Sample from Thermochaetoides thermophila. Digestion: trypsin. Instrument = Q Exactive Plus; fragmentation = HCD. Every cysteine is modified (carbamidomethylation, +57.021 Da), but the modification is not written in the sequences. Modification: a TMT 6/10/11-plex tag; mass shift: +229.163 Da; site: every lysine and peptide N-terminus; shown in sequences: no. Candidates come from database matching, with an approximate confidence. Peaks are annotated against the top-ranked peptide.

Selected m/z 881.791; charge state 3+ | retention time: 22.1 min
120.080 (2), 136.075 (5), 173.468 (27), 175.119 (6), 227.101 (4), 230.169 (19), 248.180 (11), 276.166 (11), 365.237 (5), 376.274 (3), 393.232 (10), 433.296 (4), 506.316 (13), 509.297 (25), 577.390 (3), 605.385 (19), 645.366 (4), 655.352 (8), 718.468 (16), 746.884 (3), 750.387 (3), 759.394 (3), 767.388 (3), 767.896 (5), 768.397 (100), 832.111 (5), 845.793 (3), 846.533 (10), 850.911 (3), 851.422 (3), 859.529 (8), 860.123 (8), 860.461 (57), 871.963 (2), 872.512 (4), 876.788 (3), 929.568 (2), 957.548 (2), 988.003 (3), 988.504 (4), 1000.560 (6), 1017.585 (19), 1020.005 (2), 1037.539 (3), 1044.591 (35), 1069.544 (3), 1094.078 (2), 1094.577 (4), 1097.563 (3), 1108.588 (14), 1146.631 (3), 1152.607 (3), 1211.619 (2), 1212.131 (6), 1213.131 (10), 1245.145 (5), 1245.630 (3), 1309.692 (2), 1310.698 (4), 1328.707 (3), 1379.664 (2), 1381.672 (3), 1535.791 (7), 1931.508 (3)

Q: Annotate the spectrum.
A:
mz,ion
136.075,immonium Y
175.119,y1
227.101,int(PE)
230.169,intact tag
276.166,y2
365.237,a1
393.232,b1
506.316,b2
509.297,y7++
577.390,a3
605.385,b3
655.352,y9++
718.468,b4
759.394,y11-H2O++
768.397,y11++
846.533,b5
860.461,precursor-CH4SO+++
929.568,b6-CH4SO
988.003,y15-CH4SO++
988.504,y15-CH4SO++ isotope
1000.560,y7-NH3
1017.585,y7
1020.005,y15++
1044.591,b7-CH4SO
1108.588,b7
1146.631,y8
1309.692,y9
1310.698,y9 isotope
1535.791,y11

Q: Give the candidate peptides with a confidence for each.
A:
* YLVLQM[Oxidation]DPEYEPGKTETR - firm

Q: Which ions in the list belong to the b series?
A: b1, b2, b3, b4, b5 and b7.

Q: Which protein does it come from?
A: Putative bifunctional purine biosynthesis protein (CTHT_0057880, G0SCN7, Chaetomium thermophilum), residues 361 to 378.

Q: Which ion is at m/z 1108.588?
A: Peak at m/z 1108.588, assigned b7: the first 7 residues (YLVLQMD), charge 1+.

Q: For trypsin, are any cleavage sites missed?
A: n = 1; after K14.